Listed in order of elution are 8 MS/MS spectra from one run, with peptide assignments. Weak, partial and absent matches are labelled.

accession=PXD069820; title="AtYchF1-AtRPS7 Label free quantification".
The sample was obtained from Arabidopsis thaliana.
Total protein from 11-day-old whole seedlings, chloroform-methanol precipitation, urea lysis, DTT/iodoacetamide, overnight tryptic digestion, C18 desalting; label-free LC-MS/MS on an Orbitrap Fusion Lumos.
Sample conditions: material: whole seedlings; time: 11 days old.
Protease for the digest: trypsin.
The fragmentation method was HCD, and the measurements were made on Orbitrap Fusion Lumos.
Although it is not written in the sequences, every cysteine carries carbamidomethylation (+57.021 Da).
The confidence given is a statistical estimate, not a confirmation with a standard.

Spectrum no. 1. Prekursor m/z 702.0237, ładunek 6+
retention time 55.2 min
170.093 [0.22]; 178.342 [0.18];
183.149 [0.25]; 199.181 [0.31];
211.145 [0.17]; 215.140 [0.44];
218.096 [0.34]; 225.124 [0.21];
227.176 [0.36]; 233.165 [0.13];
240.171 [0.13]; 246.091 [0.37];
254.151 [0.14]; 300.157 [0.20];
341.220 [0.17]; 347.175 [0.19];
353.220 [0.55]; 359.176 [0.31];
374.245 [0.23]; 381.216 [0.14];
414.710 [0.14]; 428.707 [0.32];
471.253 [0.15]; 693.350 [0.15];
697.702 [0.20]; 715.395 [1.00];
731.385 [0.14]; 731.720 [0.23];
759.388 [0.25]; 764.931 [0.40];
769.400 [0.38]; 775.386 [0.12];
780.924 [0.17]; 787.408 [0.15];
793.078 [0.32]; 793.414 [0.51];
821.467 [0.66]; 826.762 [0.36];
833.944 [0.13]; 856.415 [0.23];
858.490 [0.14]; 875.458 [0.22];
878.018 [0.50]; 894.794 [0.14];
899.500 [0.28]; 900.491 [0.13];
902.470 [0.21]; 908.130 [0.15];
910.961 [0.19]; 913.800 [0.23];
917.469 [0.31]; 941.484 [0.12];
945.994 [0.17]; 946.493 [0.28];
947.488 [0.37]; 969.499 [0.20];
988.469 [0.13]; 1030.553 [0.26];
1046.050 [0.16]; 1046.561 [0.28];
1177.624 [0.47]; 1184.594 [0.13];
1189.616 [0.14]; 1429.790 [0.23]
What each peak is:
| m/z | ion |
|---|---|
| 833.944 | y13^2 |
| 902.470 | y14^2 +H |
| 945.994 | y15^2 +S |
| 1046.050 | y17^2 +SL |
| 697.702 | y17^3 |
| 731.385 | y18^3 +T |
| 769.400 | y19^3 +N |
| 793.078 | y20^3 +A |
| 826.762 | y21^3 +T |
| 894.794 | y23^3 +GF |
| 913.800 | y24^3 +G |
| 947.488 | y25^3 +T |
| 300.157 | b3 +ELG |
| 225.124 | b2-H2O |
| 381.216 | b4-H2O |
| 821.467 | b8-H2O |
| 215.140 | a2 |
| 254.151 | int. GVP |
| 693.350 | int. PIVMHD |
| 731.720 | y18^3+i |
| 793.414 | y20^3+i |
| 946.493 | y15^2+i |
| 1046.561 | y17^2+i |
Possible sequences:
1) ELGVPIVMHDYLTGGFTANTSLSHYCRDNGLLLHIHR - strong
Backbone bonds with an ion: 12 of 36
Protein match: Ribulose bisphosphate carboxylase large chain (rbcL, O03042)
Protein positions: 259-295
Observed mass: 4206.099 Da

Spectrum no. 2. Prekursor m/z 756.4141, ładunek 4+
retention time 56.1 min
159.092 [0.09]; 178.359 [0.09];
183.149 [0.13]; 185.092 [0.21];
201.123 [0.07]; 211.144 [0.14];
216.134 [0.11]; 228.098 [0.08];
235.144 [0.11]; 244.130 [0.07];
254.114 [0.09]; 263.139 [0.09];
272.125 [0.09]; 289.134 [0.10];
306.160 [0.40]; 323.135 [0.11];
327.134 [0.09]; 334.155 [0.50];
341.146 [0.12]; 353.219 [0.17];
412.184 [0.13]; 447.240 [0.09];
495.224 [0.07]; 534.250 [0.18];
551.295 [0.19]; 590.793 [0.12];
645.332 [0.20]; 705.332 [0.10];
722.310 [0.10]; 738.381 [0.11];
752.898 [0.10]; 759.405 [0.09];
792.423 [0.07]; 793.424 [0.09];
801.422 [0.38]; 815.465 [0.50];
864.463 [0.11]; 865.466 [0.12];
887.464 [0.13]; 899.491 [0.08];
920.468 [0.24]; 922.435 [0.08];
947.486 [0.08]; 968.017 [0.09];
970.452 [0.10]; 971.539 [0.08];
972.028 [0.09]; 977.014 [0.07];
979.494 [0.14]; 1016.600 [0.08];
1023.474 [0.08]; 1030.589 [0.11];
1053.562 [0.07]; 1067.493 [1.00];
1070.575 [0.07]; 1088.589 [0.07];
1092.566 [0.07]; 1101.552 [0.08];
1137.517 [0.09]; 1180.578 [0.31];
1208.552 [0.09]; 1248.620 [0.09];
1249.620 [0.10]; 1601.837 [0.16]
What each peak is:
| m/z | ion |
|---|---|
| 815.465 | y7 |
| 1030.589 | y9 +SK |
| 899.491 | y17^2 |
| 968.017 | y18^2 +H |
| 792.423 | y22^3 |
| 244.130 | b2 +KD |
| 1088.589 | b10 |
| 947.486 | b18^2 |
| 887.464 | b25^3 |
| 971.539 | b9-H2O |
| 1070.575 | b10-H2O |
| 216.134 | a2 |
Possible sequences:
1) KDFGSIDILVHSLANGPEVSKPLLETSR - strong
Backbone bonds with an ion: 8 of 27
Observed mass: 3021.627 Da

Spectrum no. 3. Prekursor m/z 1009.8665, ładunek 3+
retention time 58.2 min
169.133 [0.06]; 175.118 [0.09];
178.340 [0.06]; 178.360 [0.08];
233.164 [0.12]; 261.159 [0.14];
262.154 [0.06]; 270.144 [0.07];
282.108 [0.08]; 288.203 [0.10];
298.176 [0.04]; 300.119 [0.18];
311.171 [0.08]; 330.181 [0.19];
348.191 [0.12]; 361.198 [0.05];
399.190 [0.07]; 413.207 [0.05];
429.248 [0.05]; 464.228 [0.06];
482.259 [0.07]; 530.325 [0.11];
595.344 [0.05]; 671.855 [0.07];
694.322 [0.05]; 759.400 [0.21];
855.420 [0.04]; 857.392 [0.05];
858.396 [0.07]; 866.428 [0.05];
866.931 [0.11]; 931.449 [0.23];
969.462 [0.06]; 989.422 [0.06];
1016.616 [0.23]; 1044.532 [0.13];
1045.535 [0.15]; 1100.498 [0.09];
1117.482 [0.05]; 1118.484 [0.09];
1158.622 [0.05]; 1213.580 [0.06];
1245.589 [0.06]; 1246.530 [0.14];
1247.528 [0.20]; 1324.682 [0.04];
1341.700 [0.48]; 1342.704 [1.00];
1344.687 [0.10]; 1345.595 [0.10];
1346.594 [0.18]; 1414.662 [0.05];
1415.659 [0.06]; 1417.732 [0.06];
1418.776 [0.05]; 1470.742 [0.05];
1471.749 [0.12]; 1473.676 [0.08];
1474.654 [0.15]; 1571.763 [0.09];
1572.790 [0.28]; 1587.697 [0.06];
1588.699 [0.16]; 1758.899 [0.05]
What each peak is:
| m/z | ion |
|---|---|
| 1016.616 | y9 |
| 855.420 | b7 |
| 969.462 | b8 +N |
| 1100.498 | b9 +M |
| 1213.580 | b10 +I |
| 1414.662 | b12 +SN |
| 1415.659 | b12+i |
Possible sequences:
1) YCPHALINMISNPVNSTVPIAAEIFKK - weak
Observed mass: 3026.578 Da
Further peaks fit a co-eluting peptide: FLSVTEPSLLGDGGDLEIR (2+), giving y1 175.118, b2 261.159, y2 288.203, b3 348.191, y7 759.400, y9 931.449, y10 1044.532, y13 1341.700, y14 1470.742

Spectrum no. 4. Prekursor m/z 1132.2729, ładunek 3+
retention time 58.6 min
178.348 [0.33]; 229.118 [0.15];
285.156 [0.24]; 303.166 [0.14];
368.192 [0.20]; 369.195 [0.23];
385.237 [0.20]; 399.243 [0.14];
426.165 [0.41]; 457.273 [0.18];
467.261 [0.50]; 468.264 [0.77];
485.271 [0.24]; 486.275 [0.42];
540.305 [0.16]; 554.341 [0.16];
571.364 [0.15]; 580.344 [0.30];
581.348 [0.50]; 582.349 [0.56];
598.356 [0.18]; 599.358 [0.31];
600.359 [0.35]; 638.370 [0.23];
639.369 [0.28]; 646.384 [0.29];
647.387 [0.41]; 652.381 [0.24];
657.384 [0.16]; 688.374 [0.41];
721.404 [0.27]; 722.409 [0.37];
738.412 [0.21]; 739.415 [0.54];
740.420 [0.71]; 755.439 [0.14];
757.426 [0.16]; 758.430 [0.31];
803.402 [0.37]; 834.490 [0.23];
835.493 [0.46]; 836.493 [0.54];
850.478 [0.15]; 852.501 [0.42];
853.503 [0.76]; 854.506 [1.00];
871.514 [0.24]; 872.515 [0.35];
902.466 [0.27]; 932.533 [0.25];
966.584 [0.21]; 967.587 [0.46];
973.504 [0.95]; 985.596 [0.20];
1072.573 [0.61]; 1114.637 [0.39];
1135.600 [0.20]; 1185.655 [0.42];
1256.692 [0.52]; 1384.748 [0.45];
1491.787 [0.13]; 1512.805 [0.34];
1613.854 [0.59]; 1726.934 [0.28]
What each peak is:
| m/z | ion |
|---|---|
| 1135.600 | y11 |
| 229.118 | b2 +LD |
Possible sequences:
1) LDGQPELFIHIIPDKTNNTLTIIDSGIGMTK - weak
Observed mass: 3393.797 Da
Further peaks fit a co-eluting peptide: FDYILTQQALVAVDSGAAINR (2+), giving b3 426.165, y7 688.374, y8 803.402, y9 902.466, y10 973.504, y11 1072.573, y12 1185.655, y13 1256.692, y14 1384.748, y15 1512.805, y16 1613.854, y17 1726.934

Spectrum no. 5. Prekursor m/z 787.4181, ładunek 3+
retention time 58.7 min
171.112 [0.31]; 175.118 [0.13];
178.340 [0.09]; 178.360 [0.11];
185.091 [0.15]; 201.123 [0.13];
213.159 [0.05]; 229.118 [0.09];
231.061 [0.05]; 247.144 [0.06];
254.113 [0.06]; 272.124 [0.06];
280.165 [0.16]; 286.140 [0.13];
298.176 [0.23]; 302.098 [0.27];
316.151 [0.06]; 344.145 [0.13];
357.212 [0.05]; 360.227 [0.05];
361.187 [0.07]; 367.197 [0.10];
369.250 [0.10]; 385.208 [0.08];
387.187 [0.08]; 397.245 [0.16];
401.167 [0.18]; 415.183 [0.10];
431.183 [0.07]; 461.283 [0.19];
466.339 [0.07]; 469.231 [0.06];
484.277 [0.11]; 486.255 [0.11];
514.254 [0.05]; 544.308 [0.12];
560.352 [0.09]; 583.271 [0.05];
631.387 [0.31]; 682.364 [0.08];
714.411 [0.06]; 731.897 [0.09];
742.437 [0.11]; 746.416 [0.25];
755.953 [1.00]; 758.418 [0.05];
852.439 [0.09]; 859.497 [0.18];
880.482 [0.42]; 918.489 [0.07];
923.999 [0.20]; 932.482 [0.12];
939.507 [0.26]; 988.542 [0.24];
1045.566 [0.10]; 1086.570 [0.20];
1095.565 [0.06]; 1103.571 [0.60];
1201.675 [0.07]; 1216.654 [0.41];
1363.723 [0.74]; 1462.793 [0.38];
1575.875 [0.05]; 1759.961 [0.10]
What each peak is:
| m/z | ion |
|---|---|
| 175.118 | y1 +R |
| 461.283 | y4 +GTK |
| 560.352 | y5 +V |
| 631.387 | y6 +A |
| 746.416 | y7 +D |
| 859.497 | y8 +I |
| 988.542 | y9 +E |
| 1103.571 | y10 +D |
| 1216.654 | y11 +I |
| 1363.723 | y12 +F |
| 682.364 | y12^2 |
| 1462.793 | y13 +V |
| 731.897 | y13^2 |
| 1575.875 | y14 +I |
| 1759.961 | y16 +PS |
| 880.482 | y16^2 |
| 923.999 | y17^2 +S |
| 1095.565 | y20^2 +DDL |
| 171.112 | b2 +VA |
| 286.140 | b3 +D |
| 401.167 | b4 +D |
| 514.254 | b5 +L |
| 1086.570 | y20-H2O^2 |
| 583.271 | b6-H2O |
| 486.255 | a5 |
| 185.091 | int. SP |
| 201.123 | int. LS |
| 213.159 | int. IV |
| 229.118 | int. DL |
| 231.061 | int. DD |
| 247.144 | int. VF |
| 254.113 | int. SPS-H2O |
| 272.124 | int. SPS |
| 280.165 | int. LSP-H2O |
| 298.176 | int. LSP |
| 302.098 | int. ADD |
| 316.151 | int. DLS |
| 344.145 | int. DDL |
| 360.227 | int. IVF |
| 385.208 | int. LSPS |
| 397.245 | int. PSIV |
| 415.183 | int. ADDL |
Possible sequences:
1) VADDLSPSIVFIDEIDAVGTKR - very strong
Backbone bonds with an ion: 17 of 21
Observed mass: 2359.232 Da

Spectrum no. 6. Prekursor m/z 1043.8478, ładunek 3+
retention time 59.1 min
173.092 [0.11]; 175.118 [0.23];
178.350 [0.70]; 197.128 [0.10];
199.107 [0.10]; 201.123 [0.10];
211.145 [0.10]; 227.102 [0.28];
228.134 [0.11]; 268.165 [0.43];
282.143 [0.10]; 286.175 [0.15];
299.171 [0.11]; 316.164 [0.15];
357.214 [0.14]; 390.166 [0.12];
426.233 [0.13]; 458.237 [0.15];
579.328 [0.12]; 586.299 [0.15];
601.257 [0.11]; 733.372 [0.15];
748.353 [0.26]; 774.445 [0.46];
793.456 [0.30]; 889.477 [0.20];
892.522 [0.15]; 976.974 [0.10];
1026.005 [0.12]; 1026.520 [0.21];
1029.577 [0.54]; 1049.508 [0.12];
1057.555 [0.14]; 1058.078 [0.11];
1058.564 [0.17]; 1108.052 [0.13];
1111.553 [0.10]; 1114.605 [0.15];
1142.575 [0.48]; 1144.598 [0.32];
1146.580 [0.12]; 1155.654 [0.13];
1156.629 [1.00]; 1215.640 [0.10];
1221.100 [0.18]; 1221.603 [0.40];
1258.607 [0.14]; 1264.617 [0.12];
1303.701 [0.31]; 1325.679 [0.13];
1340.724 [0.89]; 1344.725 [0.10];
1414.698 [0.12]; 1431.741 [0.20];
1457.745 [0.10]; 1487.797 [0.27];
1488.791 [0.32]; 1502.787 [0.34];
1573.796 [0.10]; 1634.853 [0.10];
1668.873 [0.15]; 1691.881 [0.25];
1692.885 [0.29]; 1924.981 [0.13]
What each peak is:
| m/z | ion |
|---|---|
| 175.118 | y1 +R |
| 579.328 | y4 +QYL |
| 793.456 | y6 +TL |
| 892.522 | y7 +V |
| 1029.577 | y8 +H |
| 1144.598 | y9 +D |
| 1340.724 | y11 +PV |
| 1487.797 | y12 +F |
| 1634.853 | y13 +F |
| 1691.881 | y14 +G |
| 1026.520 | y18^2 |
| 1108.052 | y19^2 +Y |
| 1221.100 | y21^2 +PE |
| 1264.617 | y22^2 +S |
| 173.092 | b2 +AT |
| 286.175 | b3 +I |
| 357.214 | b4 +A |
| 268.165 | b3-H2O |
| 299.171 | int. IAN |
| 390.166 | int. PEY |
| 1221.603 | y21^2+i |
| 1488.791 | y12+i |
| 1692.885 | y14+i |
Possible sequences:
1) ATIANMSPEYGATMGFFPVDHVTLQYLR - very strong
Backbone bonds with an ion: 17 of 27
Protein match: Aconitate hydratase 1 (ACO1, Q42560)
Protein positions: 298-325
Observed mass: 3128.522 Da

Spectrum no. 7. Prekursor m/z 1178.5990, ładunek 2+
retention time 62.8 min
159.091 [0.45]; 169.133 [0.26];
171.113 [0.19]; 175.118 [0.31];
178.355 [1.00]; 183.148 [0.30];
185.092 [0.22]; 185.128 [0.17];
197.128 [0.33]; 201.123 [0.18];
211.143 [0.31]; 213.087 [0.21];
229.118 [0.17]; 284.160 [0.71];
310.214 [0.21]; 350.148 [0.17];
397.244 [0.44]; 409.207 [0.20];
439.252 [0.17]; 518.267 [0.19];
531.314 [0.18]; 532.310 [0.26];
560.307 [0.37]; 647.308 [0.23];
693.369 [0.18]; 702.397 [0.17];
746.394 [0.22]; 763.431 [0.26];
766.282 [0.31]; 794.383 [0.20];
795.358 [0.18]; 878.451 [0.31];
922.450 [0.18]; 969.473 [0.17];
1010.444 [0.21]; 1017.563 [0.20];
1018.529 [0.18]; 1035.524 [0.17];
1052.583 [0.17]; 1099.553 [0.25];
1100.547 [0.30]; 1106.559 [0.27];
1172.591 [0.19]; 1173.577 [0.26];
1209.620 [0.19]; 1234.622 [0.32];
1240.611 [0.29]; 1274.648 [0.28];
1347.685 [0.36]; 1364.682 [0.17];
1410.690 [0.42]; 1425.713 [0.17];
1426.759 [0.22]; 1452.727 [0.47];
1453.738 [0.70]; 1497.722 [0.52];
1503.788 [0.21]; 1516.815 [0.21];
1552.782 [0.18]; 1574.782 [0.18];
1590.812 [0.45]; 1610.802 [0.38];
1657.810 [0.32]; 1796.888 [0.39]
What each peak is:
| m/z | ion |
|---|---|
| 763.431 | y6 |
| 1410.690 | y12 |
| 1497.722 | y13 +S |
| 1610.802 | y14 +L |
| 1796.888 | y15 +W |
| 185.092 | b2 +SP |
| 284.160 | b3 +V |
| 397.244 | b4 +L |
| 560.307 | b5 +Y |
| 532.310 | a5 |
| 310.214 | int. PVL |
| 159.091 | imm W |
Possible sequences:
1) SPVLYWLSGLTCTDENFIIK - very strong
Backbone bonds with an ion: 8 of 19
Observed mass: 2355.183 Da

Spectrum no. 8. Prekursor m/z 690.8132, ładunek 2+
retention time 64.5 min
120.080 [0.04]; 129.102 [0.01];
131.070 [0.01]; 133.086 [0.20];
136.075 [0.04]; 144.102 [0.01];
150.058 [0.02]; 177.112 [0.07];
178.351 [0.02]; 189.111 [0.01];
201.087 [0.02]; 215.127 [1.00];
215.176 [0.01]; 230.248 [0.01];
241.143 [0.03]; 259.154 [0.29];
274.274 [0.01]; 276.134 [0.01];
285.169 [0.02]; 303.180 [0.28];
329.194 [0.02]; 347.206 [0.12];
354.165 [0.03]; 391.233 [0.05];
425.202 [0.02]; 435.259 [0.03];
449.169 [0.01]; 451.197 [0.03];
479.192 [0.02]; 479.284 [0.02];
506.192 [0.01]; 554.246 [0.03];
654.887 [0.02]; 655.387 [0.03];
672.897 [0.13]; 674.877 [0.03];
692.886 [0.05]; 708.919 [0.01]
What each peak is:
| m/z | ion |
|---|---|
| 150.058 | y1 +M |
| 354.165 | b3 +[-17.0265]-QEL |
| 425.202 | b4 +A |
| 554.246 | b5 +E |
| 120.080 | imm F |
Possible sequences:
1) [-17.0265]-QELAEMIFQSAM - strong
Backbone bonds with an ion: 4 of 11
Observed mass: 1379.612 Da